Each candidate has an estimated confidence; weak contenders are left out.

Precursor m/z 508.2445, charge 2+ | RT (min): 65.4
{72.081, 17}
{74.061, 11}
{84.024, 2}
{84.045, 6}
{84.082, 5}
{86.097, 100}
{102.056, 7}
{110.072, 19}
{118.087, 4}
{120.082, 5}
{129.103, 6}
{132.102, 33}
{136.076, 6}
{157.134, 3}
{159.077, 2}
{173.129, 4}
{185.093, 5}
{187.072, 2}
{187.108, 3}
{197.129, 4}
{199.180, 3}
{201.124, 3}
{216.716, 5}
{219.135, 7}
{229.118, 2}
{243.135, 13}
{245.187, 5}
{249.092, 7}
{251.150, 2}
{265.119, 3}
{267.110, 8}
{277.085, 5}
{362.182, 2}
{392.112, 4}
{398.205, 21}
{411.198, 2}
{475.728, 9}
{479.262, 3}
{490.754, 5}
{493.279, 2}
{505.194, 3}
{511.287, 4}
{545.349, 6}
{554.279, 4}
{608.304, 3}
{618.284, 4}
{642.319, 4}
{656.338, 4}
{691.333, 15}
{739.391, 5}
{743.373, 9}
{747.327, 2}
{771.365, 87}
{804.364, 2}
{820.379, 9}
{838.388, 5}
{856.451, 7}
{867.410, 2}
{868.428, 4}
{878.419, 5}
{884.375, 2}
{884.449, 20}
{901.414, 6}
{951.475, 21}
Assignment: M[+15.9949]EDLIHEI - very strong, 98%
Modifications: oxidation on M1 | Molecular formula: C43H70N10O16S | Calculated monoisotopic mass: 1014.4692 Da | Mass error: +5.2 ppm | Explained intensity: 43% | Observed mass: 1014.474 Da | Order not shown by the fragments: H6-E7
Labelled peaks: 132.102 (y1) | 398.205 (y3) | 511.287 (y4) | 739.391 (y6) | 868.428 (y7) | 277.085 (b2) | 392.112 (b3) | 505.194 (b4) | 618.284 (b5) | 884.375 (b7) | 243.135 (y2-H2O) | 493.279 (y4-H2O) | 554.279 (b5-CH4SO) | 820.379 (b7-CH4SO) | 249.092 (a2) | 479.262 (int DLIH) | 84.045 (immonium E-H2O) | 86.097 (immonium L/I) | 102.056 (immonium E) | 110.072 (immonium H)

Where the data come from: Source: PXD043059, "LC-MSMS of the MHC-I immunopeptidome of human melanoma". The sample under study is from Homo sapiens. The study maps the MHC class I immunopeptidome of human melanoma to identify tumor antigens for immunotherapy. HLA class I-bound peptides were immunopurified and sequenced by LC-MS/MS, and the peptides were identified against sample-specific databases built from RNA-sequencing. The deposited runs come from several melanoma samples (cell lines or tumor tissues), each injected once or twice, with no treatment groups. No protease was used to prepare these peptides. MS/MS acquired on orbitrap.